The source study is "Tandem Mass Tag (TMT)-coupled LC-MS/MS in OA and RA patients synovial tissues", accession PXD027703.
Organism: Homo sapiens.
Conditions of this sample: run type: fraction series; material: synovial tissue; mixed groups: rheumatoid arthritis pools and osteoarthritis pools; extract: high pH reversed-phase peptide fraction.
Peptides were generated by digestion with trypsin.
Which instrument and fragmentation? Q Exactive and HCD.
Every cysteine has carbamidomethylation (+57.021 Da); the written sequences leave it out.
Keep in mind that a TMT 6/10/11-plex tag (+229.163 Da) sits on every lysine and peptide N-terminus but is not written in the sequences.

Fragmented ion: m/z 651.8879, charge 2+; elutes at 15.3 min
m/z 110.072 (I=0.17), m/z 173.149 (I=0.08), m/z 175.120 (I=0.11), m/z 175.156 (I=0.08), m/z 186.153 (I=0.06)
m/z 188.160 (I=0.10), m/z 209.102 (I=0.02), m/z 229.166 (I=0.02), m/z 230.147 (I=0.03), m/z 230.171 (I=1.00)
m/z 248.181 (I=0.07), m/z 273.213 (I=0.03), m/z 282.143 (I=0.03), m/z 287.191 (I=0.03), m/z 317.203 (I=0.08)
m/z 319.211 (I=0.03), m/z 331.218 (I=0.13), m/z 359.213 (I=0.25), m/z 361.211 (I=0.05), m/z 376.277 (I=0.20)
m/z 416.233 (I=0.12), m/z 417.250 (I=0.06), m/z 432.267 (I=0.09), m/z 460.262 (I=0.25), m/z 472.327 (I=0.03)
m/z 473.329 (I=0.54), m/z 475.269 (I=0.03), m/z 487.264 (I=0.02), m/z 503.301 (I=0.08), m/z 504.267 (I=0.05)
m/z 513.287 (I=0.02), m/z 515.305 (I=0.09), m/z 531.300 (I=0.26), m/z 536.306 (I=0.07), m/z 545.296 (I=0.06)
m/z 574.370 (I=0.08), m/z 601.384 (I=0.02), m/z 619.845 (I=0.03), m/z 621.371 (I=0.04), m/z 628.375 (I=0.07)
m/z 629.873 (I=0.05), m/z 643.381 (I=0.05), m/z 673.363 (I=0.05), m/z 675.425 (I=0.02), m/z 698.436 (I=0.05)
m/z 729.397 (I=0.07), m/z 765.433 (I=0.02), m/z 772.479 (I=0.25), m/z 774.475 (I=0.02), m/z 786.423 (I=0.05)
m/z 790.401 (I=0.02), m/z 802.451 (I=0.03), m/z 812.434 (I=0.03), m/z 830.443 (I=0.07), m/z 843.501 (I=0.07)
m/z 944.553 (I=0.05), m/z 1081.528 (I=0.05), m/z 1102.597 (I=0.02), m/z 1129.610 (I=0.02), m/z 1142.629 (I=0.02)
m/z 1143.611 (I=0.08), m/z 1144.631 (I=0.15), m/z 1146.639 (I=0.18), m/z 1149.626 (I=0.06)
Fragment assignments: whole tag at 230.171 | y2 at 473.329 | b3 at 531.300 | y5 at 772.479 | b1 at 359.213 | b2 at 460.262 | y1 at 376.277 | a1 at 331.218 | a2 at 432.267 | y3 at 574.370 | a3 at 503.301 | b6 at 830.443 | b5 at 729.397 | y6 at 843.501 | y7 at 944.553 | prec-NH3++ at 643.381 | a6 at 802.451 | b6-H2O at 812.434 | b3-H2O at 513.287 | y4 at 675.425
Top candidate: ETAPTTPK
Confidence: high, 99%
Precursor error: +1.2 ppm
Protein match: Proteoglycan 4 (PRG4, Q92954)
Protein's organism: Homo sapiens